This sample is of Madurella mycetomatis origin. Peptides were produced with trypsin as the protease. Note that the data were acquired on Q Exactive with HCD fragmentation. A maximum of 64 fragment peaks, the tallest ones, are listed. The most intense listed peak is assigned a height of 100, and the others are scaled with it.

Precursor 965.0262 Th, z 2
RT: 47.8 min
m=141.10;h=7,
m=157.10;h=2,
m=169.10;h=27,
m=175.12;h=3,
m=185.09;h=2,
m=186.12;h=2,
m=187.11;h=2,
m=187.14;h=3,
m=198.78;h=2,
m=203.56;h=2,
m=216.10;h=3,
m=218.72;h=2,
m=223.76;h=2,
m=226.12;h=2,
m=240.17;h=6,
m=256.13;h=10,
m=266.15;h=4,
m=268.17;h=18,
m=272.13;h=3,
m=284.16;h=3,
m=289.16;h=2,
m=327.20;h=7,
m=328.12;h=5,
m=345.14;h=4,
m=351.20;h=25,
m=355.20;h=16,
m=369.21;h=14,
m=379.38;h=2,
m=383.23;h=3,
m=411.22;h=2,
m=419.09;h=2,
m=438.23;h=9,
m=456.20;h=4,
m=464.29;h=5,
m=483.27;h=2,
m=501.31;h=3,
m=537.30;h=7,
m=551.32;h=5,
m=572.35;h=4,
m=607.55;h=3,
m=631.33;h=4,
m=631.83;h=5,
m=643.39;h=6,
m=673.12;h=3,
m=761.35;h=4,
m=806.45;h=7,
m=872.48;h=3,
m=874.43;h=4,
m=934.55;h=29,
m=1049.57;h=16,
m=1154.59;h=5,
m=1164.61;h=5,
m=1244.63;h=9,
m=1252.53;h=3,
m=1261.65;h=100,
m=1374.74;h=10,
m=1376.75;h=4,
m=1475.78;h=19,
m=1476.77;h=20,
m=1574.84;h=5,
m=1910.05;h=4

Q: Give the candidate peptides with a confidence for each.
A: VSPAVTIPDDKYAALVNR 0.99

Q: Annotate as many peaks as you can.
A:
* 157.10 = internal SP-CO
* 169.10 = b2-H2O
* 175.12 = y1
* 185.09 = internal SP
* 187.11 = b2
* 256.13 = internal SPA
* 266.15 = b3-H2O
* 268.17 = internal PAV
* 272.13 = y2-NH3
* 284.16 = b3
* 289.16 = y2
* 327.20 = a4
* 328.12 = internal PDD
* 355.20 = b4
* 369.21 = internal PAVT
* 501.31 = y4
* 537.30 = b6-H2O
* 572.35 = y5
* 631.33 = y11²⁺
* 631.83 = y11²⁺ M+1
* 643.39 = y6
* 806.45 = y7
* 934.55 = y8
* 1049.57 = y9
* 1164.61 = y10
* 1244.63 = y11-NH3
* 1261.65 = y11
* 1374.74 = y12
* 1475.78 = y13
* 1574.84 = y14

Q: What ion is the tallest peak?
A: The signal at m/z 1261.65 is annotated y11: the last 11 residues (PDDKYAALVNR), charge 1+.

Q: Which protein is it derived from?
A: Malate dehydrogenase (MMYC01_208762, A0A175VPT8), residues 191 to 208.